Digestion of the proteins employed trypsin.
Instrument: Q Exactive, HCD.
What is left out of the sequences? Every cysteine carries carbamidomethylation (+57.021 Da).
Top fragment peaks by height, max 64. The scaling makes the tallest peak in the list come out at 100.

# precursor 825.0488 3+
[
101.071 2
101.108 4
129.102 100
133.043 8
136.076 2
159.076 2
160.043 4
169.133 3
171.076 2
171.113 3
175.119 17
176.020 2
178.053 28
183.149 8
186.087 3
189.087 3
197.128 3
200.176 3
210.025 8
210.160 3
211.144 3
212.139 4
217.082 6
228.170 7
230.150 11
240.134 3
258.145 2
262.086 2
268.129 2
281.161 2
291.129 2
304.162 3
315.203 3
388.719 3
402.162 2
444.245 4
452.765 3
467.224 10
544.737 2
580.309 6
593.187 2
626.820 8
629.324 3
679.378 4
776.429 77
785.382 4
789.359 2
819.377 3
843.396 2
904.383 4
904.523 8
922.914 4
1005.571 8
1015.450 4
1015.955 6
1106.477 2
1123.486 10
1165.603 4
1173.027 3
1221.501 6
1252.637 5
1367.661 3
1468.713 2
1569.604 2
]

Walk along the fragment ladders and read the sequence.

The precursor's neutral mass is 2472.125 Da, given m/z 825.0488 and charge 3+.

With water plus a proton (19.018) as the starting point, the y ladder from the C-terminus reads:
y1 175.119: +156.101 = R
y2 304.162: +129.043 = E
y3 467.224: +163.062 = Y
y4 580.309: +113.085 = L/I
y5 679.378: +99.069 = V
y6 776.429: +97.051 = P
y7 904.523: +128.094 = K
y8 1005.571: +101.048 = T
y9 1165.603: +160.032 = C(+57.02)
y10 1252.637: +87.034 = S
y11 1367.661: +115.024 = D
y12 1468.713: +101.052 = T
From the final y ion to the whole peptide (MH+): 1004.42 = an unread stretch

b ladder as read from the N-terminus, with a proton (1.007) as the base:
b2 228.170: +227.163 = a gap, perhaps K + V
b3 315.203: +87.033 = S
b4 444.245: +129.042 = E
b6 629.324: +185.079 = a gap, perhaps A + N, or G + Q
b7 789.359: +160.035 = C(+57.02)
b8 904.383: +115.024 = D
b10 1106.477: +202.094 = a gap, perhaps A + M, or T + T
b11 1221.501: +115.024 = D
b? 1569.604: +348.103 = an unread stretch

From b 904.383, y 1468.713 and the neutral mass: 101.04 = T

These steps get as far as (227.163 Da)SE(185.079 Da)CDTTDSCTKPVLYER, leaving the gaps open. Read L as L or I.

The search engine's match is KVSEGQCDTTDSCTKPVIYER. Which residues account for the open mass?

- KV: calculated 227.163, observed 227.163
- GQ: calculated 185.080, observed 185.079
Calculated mass 2472.126 Da; observed 2472.125 Da.

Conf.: 99%
Peak annotations:
  101.071 imm. Q
  101.108 a1
  133.043 imm. C(cam)
  136.076 imm. Y
  169.133 internal PV-CO
  175.119 y1
  186.087 internal GQ
  189.087 internal SE-CO
  197.128 internal PV
  200.176 a2
  210.160 b2-H2O
  211.144 b2-NH3
  212.139 internal TK-H2O
  217.082 internal SE
  228.170 b2
  230.150 internal TK
  262.086 internal CT
  304.162 y2
  315.203 b3
  388.719 y6++
  402.162 internal SEGQ
  444.245 b4
  452.765 y7++
  467.224 y3
  544.737 b10-H2O++
  580.309 y4
  626.820 y10++
  629.324 b6
  679.378 y5
  776.429 y6
  785.382 y13++
  789.359 b7
  819.377 prec-NH3+++
  904.383 b8
  904.523 y7
  922.914 y15++
  1005.571 y8
  1015.450 y17++
  1015.955 y17++ 13C
  1106.477 b10
  1123.486 y19++
  1165.603 y9
  1173.027 y20++
  1221.501 b11
  1252.637 y10
  1367.661 y11
  1468.713 y12
  1569.604 b14